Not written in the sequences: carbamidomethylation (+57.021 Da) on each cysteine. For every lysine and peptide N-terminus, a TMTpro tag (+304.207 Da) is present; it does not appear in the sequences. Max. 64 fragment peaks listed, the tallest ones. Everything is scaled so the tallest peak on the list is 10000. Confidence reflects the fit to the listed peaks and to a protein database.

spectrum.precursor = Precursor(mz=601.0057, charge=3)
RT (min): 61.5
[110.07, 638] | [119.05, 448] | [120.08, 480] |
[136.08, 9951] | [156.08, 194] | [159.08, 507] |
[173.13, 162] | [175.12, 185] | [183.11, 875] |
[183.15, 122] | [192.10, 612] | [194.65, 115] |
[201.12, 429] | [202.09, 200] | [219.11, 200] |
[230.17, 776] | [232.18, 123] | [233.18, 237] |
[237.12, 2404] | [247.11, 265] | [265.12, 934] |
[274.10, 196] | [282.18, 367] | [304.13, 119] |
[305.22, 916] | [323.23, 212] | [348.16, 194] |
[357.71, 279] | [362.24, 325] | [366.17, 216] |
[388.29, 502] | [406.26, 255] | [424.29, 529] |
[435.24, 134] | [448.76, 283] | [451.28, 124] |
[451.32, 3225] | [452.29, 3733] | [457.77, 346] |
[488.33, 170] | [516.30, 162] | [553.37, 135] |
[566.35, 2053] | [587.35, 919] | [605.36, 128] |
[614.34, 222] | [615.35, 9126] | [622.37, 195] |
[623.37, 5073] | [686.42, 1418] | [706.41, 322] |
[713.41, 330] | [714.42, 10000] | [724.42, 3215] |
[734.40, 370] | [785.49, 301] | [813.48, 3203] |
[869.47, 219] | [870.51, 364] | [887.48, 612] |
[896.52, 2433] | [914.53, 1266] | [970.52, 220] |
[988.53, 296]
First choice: FYVVTYTGDK
Confidence: 0.99
Modifications: only the fixed ones
Chemical formula: C73[13C]14H131N13[15N]4O23
Precursor mass error: -0.1 ppm
Order taken from the database: none
Fragment annotation: b3 (714.42); imm(Y) (136.08); b2 (615.35); y3 (623.37); b1 (452.29); y1 (451.32); y4 (724.42); b4 (813.48); b5-H2O (896.52); int TY-CO (237.12); y2 (566.35); a3 (686.42); b5 (914.53); int TY (265.12); a2 (587.35); whole tag (305.22); int VT-H2O (183.11); y5 (887.48); a1 (424.29); int TG (159.08); imm(F) (120.08); int VT (201.12); y4-H2O (706.41); a4 (785.49); y6 (988.53); int TY-H2O (247.11); y6-H2O (970.52); y5-H2O (869.47); int TYT (366.17); int TGD (274.10); int TYT-H2O (348.16); int VT-CO (173.13); y5-H2O^2 (435.24); y3-H2O (605.36)

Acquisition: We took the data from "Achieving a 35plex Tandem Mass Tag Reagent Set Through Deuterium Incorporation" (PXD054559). Taxonomy: Homo sapiens. Cleavage enzyme: trypsin. For these spectra the fragmentation method was HCD.